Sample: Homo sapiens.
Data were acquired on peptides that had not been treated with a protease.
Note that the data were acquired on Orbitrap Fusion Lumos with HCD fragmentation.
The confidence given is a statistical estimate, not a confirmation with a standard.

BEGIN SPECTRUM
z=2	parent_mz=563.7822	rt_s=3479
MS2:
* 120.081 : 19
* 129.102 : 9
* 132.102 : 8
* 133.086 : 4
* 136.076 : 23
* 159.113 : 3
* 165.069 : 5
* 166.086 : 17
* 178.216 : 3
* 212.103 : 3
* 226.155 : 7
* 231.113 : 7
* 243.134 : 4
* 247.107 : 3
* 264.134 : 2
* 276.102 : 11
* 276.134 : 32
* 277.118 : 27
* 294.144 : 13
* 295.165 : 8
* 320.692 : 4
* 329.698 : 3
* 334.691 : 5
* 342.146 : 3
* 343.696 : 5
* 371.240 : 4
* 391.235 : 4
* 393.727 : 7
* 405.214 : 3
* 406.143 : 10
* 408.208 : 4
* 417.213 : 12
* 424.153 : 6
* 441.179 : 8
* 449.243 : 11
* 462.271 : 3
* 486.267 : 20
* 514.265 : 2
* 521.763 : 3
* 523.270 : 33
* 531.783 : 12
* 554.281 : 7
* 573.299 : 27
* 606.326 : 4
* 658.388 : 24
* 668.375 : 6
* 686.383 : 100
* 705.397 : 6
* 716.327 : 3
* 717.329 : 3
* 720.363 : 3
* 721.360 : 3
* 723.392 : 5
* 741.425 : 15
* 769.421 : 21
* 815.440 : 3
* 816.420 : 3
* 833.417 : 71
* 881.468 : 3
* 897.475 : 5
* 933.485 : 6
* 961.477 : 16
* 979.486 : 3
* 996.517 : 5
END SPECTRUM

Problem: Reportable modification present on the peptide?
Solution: Yes, it has oxidation on M7.

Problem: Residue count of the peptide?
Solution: A total of 9 residues.

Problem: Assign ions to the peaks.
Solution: 166.086 is y(1); 294.144 is y(2); 441.179 is y(3); 371.240 is b(3); 486.267 is b(4); 573.299 is b(5); 686.383 is b(6); 343.696 is b(6)++; 833.417 is b(7); 417.213 is b(7)++; 961.477 is b(8); 276.134 is y(2)-H2O; 277.118 is y(2)-NH3; 424.153 is y(3)-NH3; 668.375 is b(6)-H2O; 334.691 is b(6)-H2O++; 769.421 is b(7)-CH4SO; 408.208 is b(7)-H2O++; 897.475 is b(8)-CH4SO; 658.388 is a(6); 933.485 is a(8); 531.783 is p-CH4SO++; 276.102 is internal-M[Oxidation]Q; 120.081 is imm. F

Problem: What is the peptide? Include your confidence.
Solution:
1) RTLDSLM[Oxidation]QF: 99%

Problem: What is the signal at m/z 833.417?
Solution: At m/z 833.417: b(7), corresponding to the first 7 residues (RTLDSLM), charge 1+.

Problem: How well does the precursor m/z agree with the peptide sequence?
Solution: The mass error is +0.9 ppm, as the calculated m/z is 563.7817.

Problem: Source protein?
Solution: Signal transducer and activator of transcription 3 (STAT3, P40763), residues 729 to 737.

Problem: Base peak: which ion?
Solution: The signal at m/z 686.383 corresponds to b(6), namely the first 6 residues (RTLDSL), charge 1+.